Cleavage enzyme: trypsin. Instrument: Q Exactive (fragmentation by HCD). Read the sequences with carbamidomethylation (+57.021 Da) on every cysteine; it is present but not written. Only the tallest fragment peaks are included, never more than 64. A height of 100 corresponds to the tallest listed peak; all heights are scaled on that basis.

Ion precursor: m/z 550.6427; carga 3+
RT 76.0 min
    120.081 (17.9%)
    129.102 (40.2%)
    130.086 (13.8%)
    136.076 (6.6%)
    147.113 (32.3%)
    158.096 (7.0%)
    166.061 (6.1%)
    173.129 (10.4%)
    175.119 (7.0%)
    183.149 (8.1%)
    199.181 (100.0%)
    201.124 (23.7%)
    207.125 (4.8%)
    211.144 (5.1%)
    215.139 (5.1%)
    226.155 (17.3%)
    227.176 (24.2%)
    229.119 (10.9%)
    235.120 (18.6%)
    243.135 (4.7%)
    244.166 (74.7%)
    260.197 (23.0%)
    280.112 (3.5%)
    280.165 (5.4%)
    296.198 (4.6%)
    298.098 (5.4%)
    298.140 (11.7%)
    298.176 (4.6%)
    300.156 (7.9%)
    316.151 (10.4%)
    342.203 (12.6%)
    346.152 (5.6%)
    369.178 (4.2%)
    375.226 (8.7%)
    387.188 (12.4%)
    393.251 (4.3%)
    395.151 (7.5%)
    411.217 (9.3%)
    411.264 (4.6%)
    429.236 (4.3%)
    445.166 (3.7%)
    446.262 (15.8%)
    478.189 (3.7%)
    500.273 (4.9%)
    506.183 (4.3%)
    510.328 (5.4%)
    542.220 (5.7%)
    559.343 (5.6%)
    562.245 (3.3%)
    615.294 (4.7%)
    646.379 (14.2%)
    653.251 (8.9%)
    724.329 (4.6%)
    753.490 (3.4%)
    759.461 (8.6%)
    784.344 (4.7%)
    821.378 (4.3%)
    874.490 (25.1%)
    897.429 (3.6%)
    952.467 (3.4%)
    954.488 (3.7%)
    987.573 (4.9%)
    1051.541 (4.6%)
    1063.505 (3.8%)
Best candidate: LLEPHCFPLSLVPK
Conf.: 90%
Other candidates: none
Modified residues: only the fixed ones
Formula: C78H124N18O19S
Error: +3.1 ppm
Backbone bonds with an ion: 4 of 13
Stretches of unproven order: E3-F7, P8-V12
Annotated peaks: 120.08 [immonium F] | 129.10 [y1-H2O] | 130.09 [y1-NH3] | 147.11 [y1] | 199.18 [a2] | 226.16 [y2-H2O] | 227.18 [b2] | 244.17 [y2] | 280.17 [internal PLS-H2O] | 298.18 [internal PLS] | 395.15 [internal PHC] | 411.26 [internal PLSL] | 445.17 [internal HCF] | 510.33 [internal PLSLV] | 542.22 [internal PHCF] | 753.49 [y7] | 897.43 [b7]